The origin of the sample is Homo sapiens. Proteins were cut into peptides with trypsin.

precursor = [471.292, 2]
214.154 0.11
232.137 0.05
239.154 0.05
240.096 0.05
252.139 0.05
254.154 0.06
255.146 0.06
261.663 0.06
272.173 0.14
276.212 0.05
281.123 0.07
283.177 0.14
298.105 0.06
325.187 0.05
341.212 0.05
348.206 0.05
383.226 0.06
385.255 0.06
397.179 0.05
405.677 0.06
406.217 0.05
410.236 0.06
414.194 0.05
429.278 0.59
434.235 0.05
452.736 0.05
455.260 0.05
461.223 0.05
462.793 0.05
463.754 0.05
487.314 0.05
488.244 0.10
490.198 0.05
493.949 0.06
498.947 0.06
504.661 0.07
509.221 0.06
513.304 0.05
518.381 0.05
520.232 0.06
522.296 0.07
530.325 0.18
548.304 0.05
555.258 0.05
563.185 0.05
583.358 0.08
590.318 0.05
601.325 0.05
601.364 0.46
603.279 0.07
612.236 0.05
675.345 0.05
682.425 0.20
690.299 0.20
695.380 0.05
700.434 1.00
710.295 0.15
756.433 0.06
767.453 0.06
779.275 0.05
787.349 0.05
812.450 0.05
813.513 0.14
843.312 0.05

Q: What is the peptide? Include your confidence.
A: (+57.02)-ALVATPGKK - 90%

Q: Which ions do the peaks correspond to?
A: a2 = 214.15, internal PGK = 283.18, b3 = 341.21, y4 = 429.28, b5 = 513.30, y5 = 530.33, y6-H2O = 583.36, y6 = 601.36, y7-H2O = 682.43, y7 = 700.43, y8 = 813.51

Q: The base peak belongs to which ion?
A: Peak m/z 700.434 -> y7: the last 7 residues (VATPGKK), charge 1+.

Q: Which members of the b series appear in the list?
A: b3 and b5.